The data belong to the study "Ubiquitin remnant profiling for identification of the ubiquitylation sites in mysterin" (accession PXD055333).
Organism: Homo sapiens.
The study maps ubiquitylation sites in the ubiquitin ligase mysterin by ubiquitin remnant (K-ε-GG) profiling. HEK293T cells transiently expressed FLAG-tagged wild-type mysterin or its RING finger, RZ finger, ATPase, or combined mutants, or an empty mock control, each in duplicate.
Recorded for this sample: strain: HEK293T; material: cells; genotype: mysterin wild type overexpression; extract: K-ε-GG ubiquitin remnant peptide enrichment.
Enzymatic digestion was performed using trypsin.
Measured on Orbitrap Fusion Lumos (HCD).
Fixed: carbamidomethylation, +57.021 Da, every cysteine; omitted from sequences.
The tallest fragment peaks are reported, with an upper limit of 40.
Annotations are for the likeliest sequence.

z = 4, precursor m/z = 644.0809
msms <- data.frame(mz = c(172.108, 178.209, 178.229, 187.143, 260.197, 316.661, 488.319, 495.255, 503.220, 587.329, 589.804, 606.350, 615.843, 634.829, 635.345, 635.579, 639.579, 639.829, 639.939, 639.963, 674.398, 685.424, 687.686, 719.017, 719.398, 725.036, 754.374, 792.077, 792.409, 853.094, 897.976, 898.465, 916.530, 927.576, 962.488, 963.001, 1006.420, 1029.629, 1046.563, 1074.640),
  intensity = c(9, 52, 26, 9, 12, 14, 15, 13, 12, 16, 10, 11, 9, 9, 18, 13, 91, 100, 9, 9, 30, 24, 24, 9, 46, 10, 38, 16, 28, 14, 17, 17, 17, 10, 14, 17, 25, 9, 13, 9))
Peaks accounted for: {"y2": 260.197, "y3++": 187.143, "y6": 685.424, "y7": 927.576, "y8": 1074.640, "y9++": 606.350, "y11++": 719.398, "y14++": 897.976, "y15++": 962.488, "y16+++": 687.686, "y18+++": 754.374, "y19+++": 792.077, "b5-H2O": 495.255, "b6-H2O++": 316.661, "b9-NH3": 1006.420, "b9-H2O++": 503.220, "a2": 172.108, "precursor-H2O++++": 639.579, "precursor-NH3++++": 639.829, "y19+++ iso1": 792.409}
Hits:
  QALAEHEDELPEHFK[+114.0429]PSQLIK 98%
PTMs: a diglycine remnant of ubiquitin on K15
Molecular formula: C114H177N31O37
Mass error: +0.9 ppm
Backbone bonds with an ion: 12 of 20
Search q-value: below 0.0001
Source protein: Lysine-specific demethylase PHF2 (PHF2, O75151)
Residues: 413-433
Measured neutral mass: 2572.294 Da